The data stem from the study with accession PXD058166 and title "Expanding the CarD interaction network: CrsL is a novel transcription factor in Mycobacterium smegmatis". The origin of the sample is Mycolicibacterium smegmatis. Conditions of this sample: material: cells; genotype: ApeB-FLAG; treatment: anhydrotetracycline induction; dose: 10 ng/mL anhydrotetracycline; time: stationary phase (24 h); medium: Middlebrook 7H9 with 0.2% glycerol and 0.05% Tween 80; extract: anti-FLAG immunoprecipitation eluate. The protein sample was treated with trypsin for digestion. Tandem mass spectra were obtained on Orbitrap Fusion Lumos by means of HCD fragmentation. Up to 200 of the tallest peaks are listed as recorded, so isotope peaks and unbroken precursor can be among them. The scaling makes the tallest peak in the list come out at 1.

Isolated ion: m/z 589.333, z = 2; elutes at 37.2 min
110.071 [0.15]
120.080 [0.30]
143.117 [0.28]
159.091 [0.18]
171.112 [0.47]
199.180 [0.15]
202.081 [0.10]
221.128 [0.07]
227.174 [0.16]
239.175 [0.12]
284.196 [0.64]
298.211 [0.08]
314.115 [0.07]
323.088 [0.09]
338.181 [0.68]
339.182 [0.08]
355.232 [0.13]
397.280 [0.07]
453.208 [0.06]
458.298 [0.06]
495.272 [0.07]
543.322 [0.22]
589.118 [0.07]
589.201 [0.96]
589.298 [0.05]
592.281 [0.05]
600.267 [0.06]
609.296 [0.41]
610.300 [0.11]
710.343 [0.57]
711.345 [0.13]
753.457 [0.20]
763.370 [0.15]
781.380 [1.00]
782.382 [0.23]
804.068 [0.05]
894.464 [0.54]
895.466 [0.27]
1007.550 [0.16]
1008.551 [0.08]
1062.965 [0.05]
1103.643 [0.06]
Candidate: AVILATGVDYR, 99%
Modified residues: none | Formula: C53H88N14O16 | Bonds covered: 7 of 10 | Neutral mass: 1176.651 Da | Residues whose order the peaks leave open: A1-V2, G7-V8, Y10-R11
Peak assignments: 143.117 a2, 171.112 b2, 199.180 IL-CO internal, 227.174 IL internal, 284.196 b3, 298.211 ILA internal, 338.181 y2, 339.182 y2 isotope, 397.280 b4, 453.208 y3, 495.272 y9-H2O^2, 609.296 y5, 610.300 y5 isotope, 710.343 y6, 711.345 y6 isotope, 763.370 y7-H2O, 781.380 y7, 782.382 y7 isotope, 894.464 y8, 895.466 y8 isotope, 1007.550 y9, 1008.551 y9 isotope